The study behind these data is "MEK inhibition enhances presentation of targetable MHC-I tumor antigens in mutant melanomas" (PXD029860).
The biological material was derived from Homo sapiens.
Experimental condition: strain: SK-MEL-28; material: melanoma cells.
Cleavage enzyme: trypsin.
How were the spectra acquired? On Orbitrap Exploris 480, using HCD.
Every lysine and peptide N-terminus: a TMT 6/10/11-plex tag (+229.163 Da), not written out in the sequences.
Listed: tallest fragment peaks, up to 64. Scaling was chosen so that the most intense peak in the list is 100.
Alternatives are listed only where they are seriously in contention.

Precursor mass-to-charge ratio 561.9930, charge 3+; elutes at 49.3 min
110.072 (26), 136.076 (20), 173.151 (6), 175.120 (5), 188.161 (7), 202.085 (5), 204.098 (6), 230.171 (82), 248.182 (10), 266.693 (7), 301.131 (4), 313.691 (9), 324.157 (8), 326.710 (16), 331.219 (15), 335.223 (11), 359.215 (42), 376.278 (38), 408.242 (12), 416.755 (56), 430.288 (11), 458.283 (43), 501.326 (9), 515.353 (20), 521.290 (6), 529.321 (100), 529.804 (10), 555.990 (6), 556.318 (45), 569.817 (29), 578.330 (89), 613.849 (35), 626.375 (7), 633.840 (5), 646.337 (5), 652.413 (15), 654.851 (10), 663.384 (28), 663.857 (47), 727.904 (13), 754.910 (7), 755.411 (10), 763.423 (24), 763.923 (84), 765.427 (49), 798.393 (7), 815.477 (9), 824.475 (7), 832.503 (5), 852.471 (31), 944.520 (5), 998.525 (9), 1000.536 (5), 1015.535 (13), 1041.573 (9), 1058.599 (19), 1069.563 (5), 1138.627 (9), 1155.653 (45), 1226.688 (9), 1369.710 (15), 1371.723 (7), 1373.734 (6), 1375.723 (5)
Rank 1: EVAPPEYHRK - confident
Formula: C71[13C]8H124N18[15N]2O20
Precursor error: +3.7 ppm
Intensity explained: 74%
Backbone bonds with an ion: 8 of 9
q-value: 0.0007
Protein: Mortality factor 4-like protein 1 (MORF4L1, Q9UBU8)
Protein positions: 351-360
Specificity: one end was not made by the enzyme
Peak identities: {"b3": 529.321, "y7^2": 578.330, "whole tag": 230.171, "y4^2": 416.755, "prec-17^3": 556.318, "y7": 1155.653, "b2": 458.283, "b1": 359.215, "y1": 376.278, "y8^2": 613.849, "b6": 852.471, "y7-17^2": 569.817, "y9^2": 663.384, "imm(H)": 110.072, "imm(Y)": 136.076, "y2-17": 515.353, "y6": 1058.599, "y3-17^2": 326.710, "y3-17": 652.413, "a1": 331.219, "b7": 1015.535, "y4-17^2": 408.242, "y3^2": 335.223, "a2": 430.288, "y6^2": 529.804, "b9^2": 654.851, "y7-17": 1138.627, "y6-17": 1041.573, "a3": 501.326, "y8": 1226.688, "y4-17": 815.477, "PPE internal": 324.157, "b4": 626.375, "y2^2": 266.693, "a6": 824.475, "y6-17^2": 521.290, "prec-18^3": 555.990, "b9-17^2": 646.337, "y4": 832.503, "y5-17": 944.520, "YH internal": 301.131}